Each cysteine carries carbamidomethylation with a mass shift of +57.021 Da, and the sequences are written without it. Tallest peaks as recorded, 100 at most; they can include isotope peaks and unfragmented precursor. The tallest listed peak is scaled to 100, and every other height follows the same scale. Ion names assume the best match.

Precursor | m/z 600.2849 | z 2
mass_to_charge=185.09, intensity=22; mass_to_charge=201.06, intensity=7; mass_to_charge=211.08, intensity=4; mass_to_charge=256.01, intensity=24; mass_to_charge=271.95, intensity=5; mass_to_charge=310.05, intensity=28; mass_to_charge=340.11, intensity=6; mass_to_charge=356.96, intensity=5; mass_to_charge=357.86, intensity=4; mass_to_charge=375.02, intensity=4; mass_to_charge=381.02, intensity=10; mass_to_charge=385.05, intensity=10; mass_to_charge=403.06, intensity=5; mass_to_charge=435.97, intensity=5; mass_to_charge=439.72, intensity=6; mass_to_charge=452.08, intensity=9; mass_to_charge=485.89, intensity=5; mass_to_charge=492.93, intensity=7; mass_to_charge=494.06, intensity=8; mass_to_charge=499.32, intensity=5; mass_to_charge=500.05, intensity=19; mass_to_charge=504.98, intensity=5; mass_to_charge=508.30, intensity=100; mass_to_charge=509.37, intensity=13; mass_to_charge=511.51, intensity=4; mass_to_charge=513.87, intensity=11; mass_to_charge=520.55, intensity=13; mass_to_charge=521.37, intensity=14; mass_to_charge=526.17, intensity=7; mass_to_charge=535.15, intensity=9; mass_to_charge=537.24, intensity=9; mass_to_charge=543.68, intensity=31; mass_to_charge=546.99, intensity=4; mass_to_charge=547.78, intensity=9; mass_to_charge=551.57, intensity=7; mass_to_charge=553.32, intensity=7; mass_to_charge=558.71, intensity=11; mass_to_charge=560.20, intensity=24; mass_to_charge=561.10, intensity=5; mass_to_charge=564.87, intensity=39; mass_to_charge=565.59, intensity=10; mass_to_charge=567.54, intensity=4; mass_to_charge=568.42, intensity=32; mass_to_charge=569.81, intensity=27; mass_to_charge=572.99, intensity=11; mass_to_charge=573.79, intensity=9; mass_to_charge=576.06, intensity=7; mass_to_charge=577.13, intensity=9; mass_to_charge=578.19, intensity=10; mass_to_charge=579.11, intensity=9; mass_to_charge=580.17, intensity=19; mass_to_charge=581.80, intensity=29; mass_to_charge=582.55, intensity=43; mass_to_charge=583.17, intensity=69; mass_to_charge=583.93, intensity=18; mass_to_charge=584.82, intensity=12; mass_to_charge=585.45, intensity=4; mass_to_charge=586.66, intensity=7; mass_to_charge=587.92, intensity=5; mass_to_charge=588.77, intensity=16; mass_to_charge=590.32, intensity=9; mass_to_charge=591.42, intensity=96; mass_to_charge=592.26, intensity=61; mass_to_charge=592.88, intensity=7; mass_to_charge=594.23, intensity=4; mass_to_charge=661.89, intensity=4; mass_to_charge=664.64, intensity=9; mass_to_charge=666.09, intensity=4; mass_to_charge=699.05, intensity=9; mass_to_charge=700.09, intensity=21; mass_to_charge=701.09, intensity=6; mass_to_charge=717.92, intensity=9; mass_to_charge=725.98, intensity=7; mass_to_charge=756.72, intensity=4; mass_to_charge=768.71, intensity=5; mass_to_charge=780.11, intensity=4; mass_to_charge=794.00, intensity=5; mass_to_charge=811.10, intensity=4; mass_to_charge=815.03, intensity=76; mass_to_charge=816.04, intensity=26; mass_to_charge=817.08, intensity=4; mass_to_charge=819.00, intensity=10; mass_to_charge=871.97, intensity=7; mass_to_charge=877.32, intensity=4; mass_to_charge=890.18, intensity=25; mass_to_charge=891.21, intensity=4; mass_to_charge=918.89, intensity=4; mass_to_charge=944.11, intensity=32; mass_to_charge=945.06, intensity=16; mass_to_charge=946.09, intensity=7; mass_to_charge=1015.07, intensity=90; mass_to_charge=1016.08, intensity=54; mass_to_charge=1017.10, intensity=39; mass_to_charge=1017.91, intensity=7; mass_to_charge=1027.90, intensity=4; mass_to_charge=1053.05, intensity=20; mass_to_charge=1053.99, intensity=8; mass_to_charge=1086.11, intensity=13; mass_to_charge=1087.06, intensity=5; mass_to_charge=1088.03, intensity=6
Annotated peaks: 310.05 [y2], 381.02 [y3], 452.08 [y4], 700.09 [y6], 815.03 [y7], 944.11 [y8], 1015.07 [y9], 508.30 [y9^2+], 1086.11 [y10], 543.68 [y10^2+], 185.09 [b2], 256.01 [b3], 385.05 [b4], 500.05 [b5], 819.00 [b8], 890.18 [b9], 1053.05 [b10], 356.96 [a4], 591.42 [parent-H2O^2+], 701.09 [y6 iso1], 816.04 [y7 iso1], 891.21 [b9 iso1], 945.06 [y8 iso1], 1016.08 [y9 iso1], 1053.99 [b10 iso1], 1087.06 [y10 iso1]
Likeliest peptide: IAAEDTM[+15.9949]AAYK (almost certain, 99%)
PTMs: oxidation on M7; Elemental formula: C51H82N12O19S; Calculated monoisotopic mass: 1198.5540 Da; Bond coverage: 9 of 10; Stretches of unproven order: T6-M7

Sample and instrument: The proteins underwent trypsin digestion. The method of fragmentation was CID. Fragment m/z values are accurate only to about 0.5.